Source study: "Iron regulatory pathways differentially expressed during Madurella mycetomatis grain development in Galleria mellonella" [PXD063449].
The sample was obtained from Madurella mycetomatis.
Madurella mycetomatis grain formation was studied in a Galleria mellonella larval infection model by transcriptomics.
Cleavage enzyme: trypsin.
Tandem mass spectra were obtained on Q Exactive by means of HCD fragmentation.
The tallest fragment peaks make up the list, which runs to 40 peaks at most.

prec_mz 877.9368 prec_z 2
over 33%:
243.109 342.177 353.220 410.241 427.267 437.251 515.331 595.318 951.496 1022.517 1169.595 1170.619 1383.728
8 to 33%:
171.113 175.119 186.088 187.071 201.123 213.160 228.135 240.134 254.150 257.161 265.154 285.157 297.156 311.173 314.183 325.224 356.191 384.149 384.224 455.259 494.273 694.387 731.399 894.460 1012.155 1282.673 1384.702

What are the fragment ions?
| m/z | ion |
|---|---|
| 175.12 | y1 |
| 515.33 | y4 |
| 731.40 | y6 |
| 894.46 | y7 |
| 951.50 | y8 |
| 1022.52 | y9 |
| 1169.60 | y10 |
| 1282.67 | y11 |
| 1383.73 | y12 |
| 187.07 | b2 |

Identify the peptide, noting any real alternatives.
ADGQTLFAGYTDNIIR [99%]

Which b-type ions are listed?
b2.

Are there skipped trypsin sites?
None were missed.

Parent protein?
Guanine nucleotide-binding protein subunit beta-like protein (MMYC01_202663, A0A175WCS6), residues 293 to 308.